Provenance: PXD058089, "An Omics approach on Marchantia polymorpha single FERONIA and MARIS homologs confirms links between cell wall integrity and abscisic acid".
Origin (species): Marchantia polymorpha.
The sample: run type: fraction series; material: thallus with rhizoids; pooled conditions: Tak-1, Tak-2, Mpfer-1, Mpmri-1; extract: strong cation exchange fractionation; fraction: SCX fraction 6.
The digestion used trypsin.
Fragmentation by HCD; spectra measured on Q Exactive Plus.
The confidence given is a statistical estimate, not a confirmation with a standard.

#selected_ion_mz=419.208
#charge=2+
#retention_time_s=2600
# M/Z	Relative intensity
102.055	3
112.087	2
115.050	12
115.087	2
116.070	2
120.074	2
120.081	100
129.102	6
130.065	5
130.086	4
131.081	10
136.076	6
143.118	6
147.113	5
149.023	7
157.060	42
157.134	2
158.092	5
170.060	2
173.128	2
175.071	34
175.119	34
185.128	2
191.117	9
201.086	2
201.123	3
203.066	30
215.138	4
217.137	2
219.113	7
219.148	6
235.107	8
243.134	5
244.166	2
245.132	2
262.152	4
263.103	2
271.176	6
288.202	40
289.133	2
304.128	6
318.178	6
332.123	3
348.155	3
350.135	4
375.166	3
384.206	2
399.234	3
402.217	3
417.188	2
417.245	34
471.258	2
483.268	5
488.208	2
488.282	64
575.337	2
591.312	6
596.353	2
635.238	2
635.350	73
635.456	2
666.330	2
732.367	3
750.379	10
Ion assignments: y(1) +R at 175.119, y(2) +L at 288.202, y(3) +E at 417.245, y(4) +A at 488.282, y(5) +F at 635.350, y(5)++ at 318.178, y(6) +D at 750.379, b(2) +SD at 203.066, b(3) +F at 350.135, y(1)-NH3 at 158.092, y(2)-NH3 at 271.176, y(3)-H2O at 399.234, y(4)-NH3 at 471.258, y(6)-H2O at 732.367, b(3)-H2O at 332.123, a(2) at 175.071, internal-FA-CO at 191.117, internal-AE at 201.086, internal-EL-CO at 215.138, internal-FA at 219.113, internal-DF-CO at 235.107, internal-EL at 243.134, internal-DF at 263.103, internal-FAE at 348.155, imm E at 102.055, imm R-NH3 at 112.087, imm F at 120.081
Call: SDFAELR, high, 99%
Modifications: none | Chemical formula: C36H56N10O13 | Monoisotopic mass: 836.4028 Da | Matched intensity: 74% | Bond coverage: 6 of 6 | Protein: BSD domain-containing protein (AXG93_473s1240, A0A176W3N6) | Position in protein: 187-193 | Species: Marchantia polymorpha | Measured neutral mass: 836.401 Da